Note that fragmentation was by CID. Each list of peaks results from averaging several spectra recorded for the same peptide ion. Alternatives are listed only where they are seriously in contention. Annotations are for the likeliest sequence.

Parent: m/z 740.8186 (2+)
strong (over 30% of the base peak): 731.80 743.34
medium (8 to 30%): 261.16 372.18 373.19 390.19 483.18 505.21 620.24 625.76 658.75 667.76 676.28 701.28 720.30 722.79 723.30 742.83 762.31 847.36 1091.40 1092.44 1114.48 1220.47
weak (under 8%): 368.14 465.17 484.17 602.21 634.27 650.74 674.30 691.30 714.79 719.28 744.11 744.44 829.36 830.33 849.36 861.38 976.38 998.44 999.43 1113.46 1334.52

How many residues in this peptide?
Number of residues: 12.

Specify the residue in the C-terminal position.
Lysine, K.

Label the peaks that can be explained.
261.16: y2 +NK
390.19: y3 +E
505.21: y4 +D
634.27: y5 +E
762.31: y6 +Q
861.38: y7 +V
998.44: y8 +H
1113.46: y9 +D
625.76: y10(2+) +H
676.28: y11(2+) +T
368.14: b3 +ETH
483.18: b4 +D
620.24: b5 +H
719.28: b6 +V
847.36: b7 +Q
976.38: b8 +E
1091.40: b9 +D
1220.47: b10 +E
1334.52: b11 +N
667.76: b11(2+)
372.18: y3-H2O
373.19: y3-NH3
465.17: b4-H2O
602.21: b5-H2O
701.28: b6-H2O
829.36: b7-H2O
830.33: b7-NH3
658.75: b11-H2O(2+)
691.30: a6
731.80: precursor-H2O(2+)
484.17: b4 iso1

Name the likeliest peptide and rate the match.
ETHDHVQEDENK (prob. 99%)

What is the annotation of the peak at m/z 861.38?
The signal at m/z 861.38 corresponds to y7, namely the last 7 residues (VQEDENK), charge 1+.

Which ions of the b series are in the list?
b3, b4, b5, b6, b7, b8, b9, b10 and b11.

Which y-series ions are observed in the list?
y2, y3, y4, y5, y6, y7, y8, y9, y10 and y11.